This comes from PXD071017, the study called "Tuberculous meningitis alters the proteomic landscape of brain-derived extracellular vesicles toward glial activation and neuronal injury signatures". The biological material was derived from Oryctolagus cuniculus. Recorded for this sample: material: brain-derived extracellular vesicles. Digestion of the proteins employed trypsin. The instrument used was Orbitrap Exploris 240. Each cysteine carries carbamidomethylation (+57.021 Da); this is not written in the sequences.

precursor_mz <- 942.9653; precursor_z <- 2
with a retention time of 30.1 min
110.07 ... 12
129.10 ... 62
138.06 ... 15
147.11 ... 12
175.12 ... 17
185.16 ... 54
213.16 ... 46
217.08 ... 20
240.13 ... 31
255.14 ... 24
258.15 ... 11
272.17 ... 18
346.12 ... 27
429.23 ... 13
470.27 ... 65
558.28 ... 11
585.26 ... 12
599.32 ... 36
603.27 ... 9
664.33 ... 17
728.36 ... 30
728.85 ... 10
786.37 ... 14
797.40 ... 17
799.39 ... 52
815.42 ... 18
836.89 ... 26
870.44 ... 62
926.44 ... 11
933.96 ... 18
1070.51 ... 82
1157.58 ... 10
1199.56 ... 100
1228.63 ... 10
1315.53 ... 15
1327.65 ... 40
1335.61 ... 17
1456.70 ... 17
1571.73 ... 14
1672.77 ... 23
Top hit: LVTDEKEEAAAEEPTPR
Assignment confidence: 0.99
Modified residues: none
Molecular formula: C79H129N21O32
Error: +2.5 ppm
Intensity explained: 85%
Bond coverage: 13 of 16
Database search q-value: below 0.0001
Organism: Oryctolagus cuniculus
Measured neutral mass: 1883.916 Da
Fragment ions: 175.12: y1; 272.17: y2; 470.27: y4; 599.32: y5; 728.36: y6; 799.39: y7; 870.44: y8; 1070.51: y10; 1199.56: y11; 1327.65: y12; 664.33: y12++; 1456.70: y13; 728.85: y13++; 1571.73: y14; 786.37: y14++; 1672.77: y15; 836.89: y15++; 213.16: b2; 429.23: b4; 558.28: b5; 815.42: b7; 1157.58: b11; 255.14: y2-NH3; 797.40: b7-H2O; 926.44: b8-H2O; 185.16: a2; 933.96: p-H2O++; 217.08: internal TD; 240.13: internal EK-H2O; 258.15: internal EK; 346.12: internal TDE